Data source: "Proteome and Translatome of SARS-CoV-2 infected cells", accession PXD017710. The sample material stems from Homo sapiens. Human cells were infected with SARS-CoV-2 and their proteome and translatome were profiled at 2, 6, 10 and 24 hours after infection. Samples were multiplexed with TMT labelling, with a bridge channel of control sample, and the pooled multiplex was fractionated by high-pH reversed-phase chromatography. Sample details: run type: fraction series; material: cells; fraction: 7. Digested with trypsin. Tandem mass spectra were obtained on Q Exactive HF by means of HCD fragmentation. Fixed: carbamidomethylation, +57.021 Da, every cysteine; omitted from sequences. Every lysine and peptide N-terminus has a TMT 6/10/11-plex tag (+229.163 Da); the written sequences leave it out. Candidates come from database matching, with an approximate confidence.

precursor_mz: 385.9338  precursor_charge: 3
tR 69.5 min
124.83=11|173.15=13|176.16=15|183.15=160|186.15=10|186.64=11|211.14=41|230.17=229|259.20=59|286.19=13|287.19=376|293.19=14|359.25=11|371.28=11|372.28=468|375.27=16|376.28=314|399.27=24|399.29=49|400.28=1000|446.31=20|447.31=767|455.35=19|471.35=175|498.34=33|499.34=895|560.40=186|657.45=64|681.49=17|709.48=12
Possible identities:
1) GIVPLAK (firm)
Mods: only the fixed ones
Elemental formula: C49[13C]8H100N10[15N]2O12
Calculated monoisotopic mass: 1154.7793 Da
Error: +0.3 ppm
Explained intensity: 95%
Bond coverage: 6 of 6
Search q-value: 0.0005
Precursor neutral mass: 1154.780 Da
Order not fixed by the main ion series: none
Matched peaks:
- int PL-CO, 183.15
- int PL, 211.14
- tag ion, 230.17
- a1, 259.20
- b1, 287.19
- y1-NH3, 359.25
- a2, 372.28
- y1, 376.28
- b2, 400.28
- y2, 447.31
- a3, 471.35
- b3, 499.34
- y3, 560.40
- y4, 657.45
- a5, 681.49
- b5, 709.48